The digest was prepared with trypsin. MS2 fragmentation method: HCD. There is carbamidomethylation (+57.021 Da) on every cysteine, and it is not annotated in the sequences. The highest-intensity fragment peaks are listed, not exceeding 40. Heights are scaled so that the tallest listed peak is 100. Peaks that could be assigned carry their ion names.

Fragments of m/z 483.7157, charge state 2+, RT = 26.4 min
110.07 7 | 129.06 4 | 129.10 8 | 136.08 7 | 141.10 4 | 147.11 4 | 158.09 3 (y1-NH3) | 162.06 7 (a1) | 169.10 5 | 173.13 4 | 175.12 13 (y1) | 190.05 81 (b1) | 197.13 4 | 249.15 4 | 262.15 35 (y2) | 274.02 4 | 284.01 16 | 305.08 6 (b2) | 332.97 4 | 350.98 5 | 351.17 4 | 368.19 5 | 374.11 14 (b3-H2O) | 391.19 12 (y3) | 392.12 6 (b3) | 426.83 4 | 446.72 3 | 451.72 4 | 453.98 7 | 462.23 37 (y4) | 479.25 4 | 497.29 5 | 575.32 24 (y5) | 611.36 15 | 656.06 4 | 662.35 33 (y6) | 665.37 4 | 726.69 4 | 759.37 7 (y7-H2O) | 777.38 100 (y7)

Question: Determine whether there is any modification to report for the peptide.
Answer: Yes. Modification list: acetylation on the N-terminus and oxidation on M1.

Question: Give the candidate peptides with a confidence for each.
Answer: [Acetyl]-M[Oxidation]DSLAESR [99%]

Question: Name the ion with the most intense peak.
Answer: It is y7 at m/z 777.38: the last 7 residues (DSLAESR), charge 1+.

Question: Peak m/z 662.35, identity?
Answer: That peak, m/z 662.35, is y6: the last 6 residues (SLAESR), charge 1+.